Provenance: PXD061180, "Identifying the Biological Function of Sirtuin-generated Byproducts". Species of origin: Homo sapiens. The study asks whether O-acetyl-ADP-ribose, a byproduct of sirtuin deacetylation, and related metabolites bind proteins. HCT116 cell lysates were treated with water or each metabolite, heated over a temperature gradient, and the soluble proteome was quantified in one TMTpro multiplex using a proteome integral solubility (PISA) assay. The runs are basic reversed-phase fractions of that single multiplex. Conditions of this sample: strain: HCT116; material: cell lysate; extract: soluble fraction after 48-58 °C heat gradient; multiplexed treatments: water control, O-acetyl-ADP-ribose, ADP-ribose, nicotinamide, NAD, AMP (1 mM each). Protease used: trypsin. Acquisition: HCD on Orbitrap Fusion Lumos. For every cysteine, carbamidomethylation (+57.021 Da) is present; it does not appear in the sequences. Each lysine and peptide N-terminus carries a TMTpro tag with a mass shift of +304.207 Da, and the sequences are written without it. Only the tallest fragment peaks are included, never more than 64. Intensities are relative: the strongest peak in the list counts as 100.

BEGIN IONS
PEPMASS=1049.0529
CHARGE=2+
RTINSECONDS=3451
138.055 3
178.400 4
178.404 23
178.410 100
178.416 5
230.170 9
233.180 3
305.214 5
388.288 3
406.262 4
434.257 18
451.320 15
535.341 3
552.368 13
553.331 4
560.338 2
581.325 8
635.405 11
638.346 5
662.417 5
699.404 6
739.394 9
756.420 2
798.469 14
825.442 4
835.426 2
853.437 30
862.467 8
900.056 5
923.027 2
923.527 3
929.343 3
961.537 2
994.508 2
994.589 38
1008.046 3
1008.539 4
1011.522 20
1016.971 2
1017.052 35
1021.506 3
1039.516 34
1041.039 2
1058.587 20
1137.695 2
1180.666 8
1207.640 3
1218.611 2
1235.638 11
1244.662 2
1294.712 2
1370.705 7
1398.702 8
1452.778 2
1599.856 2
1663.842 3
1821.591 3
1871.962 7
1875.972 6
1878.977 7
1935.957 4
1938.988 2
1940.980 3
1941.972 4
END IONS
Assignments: 451.32 = y1 | 552.37 = y2 | 699.40 = y3 | 862.47 = y4 | 961.54 = y5 | 1058.59 = y6 | 1244.66 = y7 | 1663.84 = y11 | 434.26 = b1 | 581.33 = b2 | 638.35 = b3 | 739.39 = b4 | 853.44 = b5 | 1039.52 = b6 | 1235.64 = b8 | 1398.70 = b9 | 535.34 = y2-NH3 | 635.41 = y3-CH4SO | 798.47 = y4-CH4SO | 994.59 = y6-CH4SO | 1180.67 = y7-CH4SO | 1294.71 = y8-CH4SO | 1452.78 = y10-CH4SO | 1599.86 = y11-CH4SO | 835.43 = b5-H2O | 1021.51 = b6-H2O | 1218.61 = b8-NH3 | 406.26 = a1 | 553.33 = a2 | 825.44 = a5 | 1011.52 = a6 | 1207.64 = a8 | 1370.71 = a9 | 1017.05 = p-CH4SO²⁺ | 305.21 = cleaved tag
Candidates:
  EFGTNWPVYM(ox)TK, 99%
PTMs: oxidation on M10
Chemical formula: C85[13C]14H147N17[15N]4O26S
Matched intensity: 62%
Organism: Homo sapiens